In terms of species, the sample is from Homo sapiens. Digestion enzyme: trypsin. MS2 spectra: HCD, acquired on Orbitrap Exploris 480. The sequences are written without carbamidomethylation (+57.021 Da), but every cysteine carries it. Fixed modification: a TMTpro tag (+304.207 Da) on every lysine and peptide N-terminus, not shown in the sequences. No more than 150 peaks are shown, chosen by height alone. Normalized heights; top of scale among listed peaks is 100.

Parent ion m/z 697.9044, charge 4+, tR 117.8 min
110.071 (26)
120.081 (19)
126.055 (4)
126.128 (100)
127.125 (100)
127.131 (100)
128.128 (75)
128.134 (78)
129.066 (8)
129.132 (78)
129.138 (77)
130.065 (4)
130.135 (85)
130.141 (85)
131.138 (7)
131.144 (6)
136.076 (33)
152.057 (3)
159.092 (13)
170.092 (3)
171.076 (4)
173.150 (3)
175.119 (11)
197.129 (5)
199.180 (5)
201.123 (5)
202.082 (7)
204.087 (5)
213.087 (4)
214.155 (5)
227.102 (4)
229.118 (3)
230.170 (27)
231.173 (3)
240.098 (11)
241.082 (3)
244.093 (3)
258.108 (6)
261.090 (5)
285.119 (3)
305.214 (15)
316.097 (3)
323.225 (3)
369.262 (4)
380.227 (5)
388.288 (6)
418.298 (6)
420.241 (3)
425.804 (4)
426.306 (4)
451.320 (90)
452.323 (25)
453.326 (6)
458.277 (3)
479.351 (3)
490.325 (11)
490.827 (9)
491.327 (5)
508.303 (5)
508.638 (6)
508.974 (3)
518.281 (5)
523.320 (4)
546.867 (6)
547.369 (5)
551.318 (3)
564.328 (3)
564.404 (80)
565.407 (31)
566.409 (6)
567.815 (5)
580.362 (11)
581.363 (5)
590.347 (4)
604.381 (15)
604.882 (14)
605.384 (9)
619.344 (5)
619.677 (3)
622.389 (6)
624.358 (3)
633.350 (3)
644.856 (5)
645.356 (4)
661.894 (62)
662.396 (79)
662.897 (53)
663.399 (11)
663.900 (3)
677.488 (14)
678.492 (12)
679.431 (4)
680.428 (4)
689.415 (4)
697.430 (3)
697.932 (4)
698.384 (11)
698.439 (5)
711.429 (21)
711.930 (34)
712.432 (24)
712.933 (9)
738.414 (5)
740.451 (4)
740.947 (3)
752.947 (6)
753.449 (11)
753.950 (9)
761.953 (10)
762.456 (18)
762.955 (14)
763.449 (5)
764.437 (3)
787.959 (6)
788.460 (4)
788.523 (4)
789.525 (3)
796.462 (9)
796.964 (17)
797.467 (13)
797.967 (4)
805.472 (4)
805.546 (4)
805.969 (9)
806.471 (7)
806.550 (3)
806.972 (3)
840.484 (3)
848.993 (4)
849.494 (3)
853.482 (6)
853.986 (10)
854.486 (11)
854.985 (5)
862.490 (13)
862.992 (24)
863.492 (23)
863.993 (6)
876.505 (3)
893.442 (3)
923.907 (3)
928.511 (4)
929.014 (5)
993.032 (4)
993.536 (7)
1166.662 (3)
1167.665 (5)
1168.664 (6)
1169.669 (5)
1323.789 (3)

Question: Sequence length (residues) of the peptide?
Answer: Residue count: 16.

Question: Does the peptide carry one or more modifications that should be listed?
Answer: No, nothing to report.

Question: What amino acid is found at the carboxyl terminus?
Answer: Lysine [K].

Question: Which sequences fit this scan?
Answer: KLELDDVTSNMEQIIK (confidence 0.99)

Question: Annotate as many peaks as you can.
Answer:
  126.128 reporter ion
  127.125 reporter ion
  127.131 reporter ion
  128.128 reporter ion
  128.134 reporter ion
  129.132 reporter ion
  129.138 reporter ion
  130.135 reporter ion
  130.141 reporter ion
  131.138 reporter ion
  131.144 reporter ion
  201.123 internal VT
  202.082 internal SN
  229.118 internal LD
  240.098 internal EQ-18
  258.108 internal EQ
  261.090 internal ME
  305.214 intact tag
  369.262 b1^2
  425.804 b2^2
  426.306 b2^2 isotope
  451.320 y1
  452.323 y1 isotope
  453.326 y1 2nd isotope
  490.325 b3^2
  490.827 b3^2 isotope
  491.327 b3^2 2nd isotope
  546.867 b4^2
  547.369 b4^2 isotope
  564.404 y2
  565.407 y2 isotope
  566.409 y2 2nd isotope
  604.381 b5^2
  604.882 b5^2 isotope
  605.384 b5^2 2nd isotope
  661.894 b6^2
  662.396 b6^2 isotope
  662.897 b6^2 2nd isotope
  663.399 b6^2 3rd isotope
  677.488 y3
  678.492 y3 isotope
  711.429 b7^2
  711.930 b7^2 isotope
  712.432 b7^2 2nd isotope
  712.933 b7^2 3rd isotope
  752.947 b8-18^2
  761.953 b8^2
  762.456 b8^2 isotope
  762.955 b8^2 2nd isotope
  788.523 y4-17
  789.525 y4-17 isotope
  796.462 b9-18^2
  796.964 b9-18^2 isotope
  797.467 b9-18^2 2nd isotope
  797.967 b9-18^2 3rd isotope
  805.472 b9^2
  805.546 y4
  806.550 y4 isotope
  853.482 b10-18^2
  853.986 b10-18^2 isotope
  854.486 b10-18^2 2nd isotope
  854.985 b10-18^2 3rd isotope
  862.490 b10^2
  862.992 b10^2 isotope
  863.492 b10^2 2nd isotope
  863.993 b10^2 3rd isotope

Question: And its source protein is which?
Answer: Myosin-6 (MYH6, P13533), residues 1227 to 1242 (shared; other genes: 1).

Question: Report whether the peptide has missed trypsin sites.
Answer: The count is 1, after K1.

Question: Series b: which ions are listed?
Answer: b1, b2, b3, b4, b5, b6, b7, b8, b9 and b10.